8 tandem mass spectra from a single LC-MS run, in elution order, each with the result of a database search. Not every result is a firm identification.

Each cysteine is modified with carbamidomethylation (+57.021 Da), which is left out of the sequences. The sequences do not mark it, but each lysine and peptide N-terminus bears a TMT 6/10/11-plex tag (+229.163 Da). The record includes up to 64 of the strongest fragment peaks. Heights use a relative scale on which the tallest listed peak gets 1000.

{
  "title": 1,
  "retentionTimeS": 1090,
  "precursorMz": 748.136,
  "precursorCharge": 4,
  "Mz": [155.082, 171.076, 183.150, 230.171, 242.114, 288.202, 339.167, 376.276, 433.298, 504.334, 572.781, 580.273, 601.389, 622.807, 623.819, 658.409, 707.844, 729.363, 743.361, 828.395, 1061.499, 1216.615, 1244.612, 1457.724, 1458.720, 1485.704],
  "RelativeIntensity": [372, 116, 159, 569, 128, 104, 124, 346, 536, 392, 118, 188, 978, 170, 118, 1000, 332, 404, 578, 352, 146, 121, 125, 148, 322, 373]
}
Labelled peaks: 376.28 (y1); 433.30 (y2); 504.33 (y3); 601.39 (y4); 658.41 (y5); 1216.62 (y26(2+)); 1244.61 (b11); 622.81 (b11(2+)); 707.84 (b13(2+)); 1485.70 (b14); 743.36 (b14(2+)); 828.40 (b16(2+)); 1061.50 (b22(2+)); 1457.72 (a14); 155.08 (int(GP)); 171.08 (int(P[Oxidation]G)); 242.11 (int(GPS)); 339.17 (int(AP[Oxidation]GP)); 230.17 (intact tag)
Leading candidate: GDRGETGPSGTP[Oxidation]GAP[Oxidation]GPP[Oxidation]GAAGPIGPAGK
Probability: 0.35
Alternatives: anything else (confidence 0.65)
Measured neutral mass: 2988.515 Da

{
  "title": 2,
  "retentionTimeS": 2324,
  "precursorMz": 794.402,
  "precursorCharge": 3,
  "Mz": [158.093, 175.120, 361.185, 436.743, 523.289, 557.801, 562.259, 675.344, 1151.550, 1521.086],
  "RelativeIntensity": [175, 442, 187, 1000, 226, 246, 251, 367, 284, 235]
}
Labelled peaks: 175.12 (y1); 361.19 (y3); 562.26 (y5); 675.34 (y6); 436.74 (b7(2+)); 158.09 (y1-17)
Leading candidate: RGTGGVDTASVGGVFDISNADR via the M+1 peak
Probability: 0.60
Alternatives: anything else (confidence 0.40)
Measured neutral mass: 2380.184 Da (M+1 peak)

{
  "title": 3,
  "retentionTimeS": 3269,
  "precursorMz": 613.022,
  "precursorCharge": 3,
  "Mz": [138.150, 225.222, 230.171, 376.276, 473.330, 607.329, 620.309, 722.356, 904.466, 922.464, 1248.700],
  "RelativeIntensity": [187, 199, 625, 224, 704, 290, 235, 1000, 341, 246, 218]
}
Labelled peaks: 376.28 (y1); 473.33 (y2); 607.33 (b3); 722.36 (b4); 922.46 (b6); 904.47 (b6-18); 230.17 (intact tag)
Leading candidate: DYVDISVAVATPK via the M+1 peak
Probability: 0.90
Modifications: only the fixed ones; Molecular formula: C78[13C]8H140N16[15N]2O25; Intensity explained: 80%; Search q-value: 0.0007; Taxon: Danio rerio; Measured neutral mass: 1836.044 Da (M+1 peak)

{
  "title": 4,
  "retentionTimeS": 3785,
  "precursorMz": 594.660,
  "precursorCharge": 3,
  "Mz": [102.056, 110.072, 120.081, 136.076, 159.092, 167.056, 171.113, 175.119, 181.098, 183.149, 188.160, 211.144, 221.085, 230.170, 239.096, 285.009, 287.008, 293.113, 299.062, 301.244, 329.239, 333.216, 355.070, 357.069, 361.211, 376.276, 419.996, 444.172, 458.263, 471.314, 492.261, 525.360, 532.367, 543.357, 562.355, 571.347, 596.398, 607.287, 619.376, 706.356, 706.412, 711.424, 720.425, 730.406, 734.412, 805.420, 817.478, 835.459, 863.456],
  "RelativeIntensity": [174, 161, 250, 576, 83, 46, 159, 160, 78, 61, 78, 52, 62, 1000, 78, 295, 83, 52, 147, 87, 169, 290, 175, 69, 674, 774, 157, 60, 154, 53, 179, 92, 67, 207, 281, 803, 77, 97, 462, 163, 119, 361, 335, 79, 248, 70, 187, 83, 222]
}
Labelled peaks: 376.28 (y1); 562.36 (y2); 619.38 (y3); 720.43 (y4); 817.48 (y5); 361.21 (b1); 458.26 (b2); 571.35 (b3); 734.41 (b4); 863.46 (b5); 333.22 (a1); 543.36 (a3); 706.41 (a4); 835.46 (a5); 183.15 (int(PL-28)); 211.14 (int(PL)); 293.11 (int(YE)); 102.06 (immonium E); 136.08 (immonium Y); 159.09 (immonium W); 230.17 (intact tag)
Leading candidate: MPLYETPTGWK via the M+1 peak
Probability: 0.99
Modifications: only the fixed ones; Molecular formula: C78[13C]8H131N15[15N]2O21S; Intensity explained: 66%; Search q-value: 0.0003; Taxon: Danio rerio; Measured neutral mass: 1780.958 Da (M+1 peak)

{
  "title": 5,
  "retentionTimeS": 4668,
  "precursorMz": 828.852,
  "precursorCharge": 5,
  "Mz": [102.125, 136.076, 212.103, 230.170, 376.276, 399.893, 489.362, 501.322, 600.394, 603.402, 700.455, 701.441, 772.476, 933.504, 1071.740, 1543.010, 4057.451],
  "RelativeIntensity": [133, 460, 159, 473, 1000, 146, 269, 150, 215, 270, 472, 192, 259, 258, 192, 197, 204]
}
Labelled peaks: 376.28 (y1); 489.36 (y2); 603.40 (y3); 700.46 (y4); 501.32 (b3); 600.39 (b4); 701.44 (b5); 772.48 (b6); 212.10 (int(PN)); 136.08 (immonium Y); 230.17 (intact tag)
Leading candidate: GITVTAYSPLGSPDRPWAKPEDPSLLDDPNIK via the M+3 peak
Probability: 0.90
Modifications: only the fixed ones; Molecular formula: C179[13C]12H301N42[15N]3O56; Intensity explained: 78%; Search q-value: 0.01; Taxon: Danio rerio; Measured neutral mass: 4139.224 Da (M+3 peak)

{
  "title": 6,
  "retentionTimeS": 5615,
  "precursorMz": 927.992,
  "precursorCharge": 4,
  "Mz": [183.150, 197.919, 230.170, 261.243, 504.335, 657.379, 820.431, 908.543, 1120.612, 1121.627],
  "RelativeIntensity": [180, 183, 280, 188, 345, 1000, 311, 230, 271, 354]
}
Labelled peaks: 504.34 (y2); 908.54 (y6); 1120.61 (y8); 657.38 (b4); 230.17 (intact tag)
Leading candidate: ALQDPHVAAFMVEPIQ[Deamidated]GEAGVVVPDAGYLQK
Probability: 0.40
Alternatives: ALQDPHVAAFMVEPIQGEAGVVVPDAGYLQK via the M+1 peak (confidence 0.20); anything else (confidence 0.40)
Measured neutral mass: 3707.939 Da

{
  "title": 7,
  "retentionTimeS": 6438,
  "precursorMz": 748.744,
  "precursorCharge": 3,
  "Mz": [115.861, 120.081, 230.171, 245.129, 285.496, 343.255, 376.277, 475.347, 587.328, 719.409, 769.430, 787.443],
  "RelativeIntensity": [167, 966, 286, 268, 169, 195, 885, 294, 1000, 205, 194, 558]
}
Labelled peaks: 376.28 (y1); 475.35 (y2); 343.26 (b1); 587.33 (b3); 787.44 (b5); 769.43 (b5-18); 245.13 (int(PF)); 120.08 (immonium F); 230.17 (intact tag)
Leading candidate: IEDLSFTSPFCLQVK via the M+2 peak
Probability: 0.90
Modifications: only the fixed ones; Molecular formula: C97[13C]8H166N20[15N]2O29S; Intensity explained: 90%; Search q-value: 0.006; Taxon: Danio rerio; Measured neutral mass: 2243.210 Da (M+2 peak)

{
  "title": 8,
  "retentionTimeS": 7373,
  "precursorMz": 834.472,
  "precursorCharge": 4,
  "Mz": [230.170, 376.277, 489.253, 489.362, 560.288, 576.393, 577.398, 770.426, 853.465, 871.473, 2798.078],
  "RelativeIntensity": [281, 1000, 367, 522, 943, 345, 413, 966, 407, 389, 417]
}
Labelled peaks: 376.28 (y1); 489.36 (y2); 576.39 (y3); 489.25 (b3); 560.29 (b4); 770.43 (b6); 871.47 (b7); 853.47 (b7-18); 230.17 (intact tag); 577.40 (y3 13C)
Leading candidate: SGDAPITVNQLGAAYVSATTGAVVTALSLK via the M+1 peak
Probability: 0.60
Alternatives: anything else (confidence 0.40)
Measured neutral mass: 3333.859 Da (M+1 peak)

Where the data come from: Sample origin: Danio rerio. Zebrafish were exposed for 21 days to the aromatase inhibitor fadrozole at 0, 0.1, 1 and 10 µg/L in a fish short-term reproduction assay to link aromatase inhibition with reproductive effects. Liver and gonad proteomes of each sex were quantified by TMT-6plex, with the dose groups and replicates pooled into one multiplexed run per tissue. Sample conditions: material: testis; time: 21 days exposure. Proteins were cut into peptides with trypsin. For these measurements the instrument was Q Exactive.